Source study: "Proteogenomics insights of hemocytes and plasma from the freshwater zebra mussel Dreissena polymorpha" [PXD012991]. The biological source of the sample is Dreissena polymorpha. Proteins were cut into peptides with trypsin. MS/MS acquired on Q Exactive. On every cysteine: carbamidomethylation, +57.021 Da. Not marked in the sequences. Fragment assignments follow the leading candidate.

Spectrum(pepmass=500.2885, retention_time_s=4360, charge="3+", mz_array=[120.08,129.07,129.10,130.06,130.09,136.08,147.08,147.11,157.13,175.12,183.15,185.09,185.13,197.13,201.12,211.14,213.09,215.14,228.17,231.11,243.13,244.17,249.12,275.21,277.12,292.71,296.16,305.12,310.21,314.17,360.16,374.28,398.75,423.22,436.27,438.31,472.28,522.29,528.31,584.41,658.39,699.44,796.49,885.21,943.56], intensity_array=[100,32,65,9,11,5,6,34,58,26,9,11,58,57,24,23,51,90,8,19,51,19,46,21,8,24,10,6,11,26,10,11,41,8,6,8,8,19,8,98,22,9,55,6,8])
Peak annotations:
m/z 147.11: y(1) +K
m/z 275.21: y(2) +K
m/z 374.28: y(3) +V
m/z 584.41: y(5) +PL
m/z 292.71: y(5)^2
m/z 699.44: y(6) +D
m/z 796.49: y(7) +P
m/z 398.75: y(7)^2
m/z 943.56: y(8) +F
m/z 472.28: y(8)^2
m/z 243.13: b(2) +EI
m/z 314.17: b(3) +A
m/z 129.10: y(1)-H2O
m/z 130.09: y(1)-NH3
m/z 296.16: b(3)-H2O
m/z 215.14: a(2)
m/z 157.13: IA-CO internal
m/z 183.15: PL-CO internal
m/z 185.09: PD-CO internal
m/z 185.13: IA internal
m/z 211.14: PL internal
m/z 213.09: PD internal
m/z 228.17: VK internal
m/z 249.12: EF-CO internal
m/z 277.12: EF internal
m/z 310.21: PLV internal
m/z 360.16: FPD internal
m/z 423.22: PDPL internal
m/z 438.31: PLVK internal
m/z 522.29: PDPLV internal
m/z 120.08: imm. F
Putative peptide: EIALEFPDPLVKK, probability 99%
PTMs: none
Elemental formula: C71H115N15O20
Calculated mass: 1497.8443 Da
Precursor error: -0.4 ppm
Matched intensity: 80%
Cleavages seen: 9 of 12
Protein match: Sema domain-containing protein (DPMN_105722, A0A9D4K3P0)
Precursor neutral mass: 1497.844 Da
Stretches of unproven order: E1-I2, L4-E5, P9-L10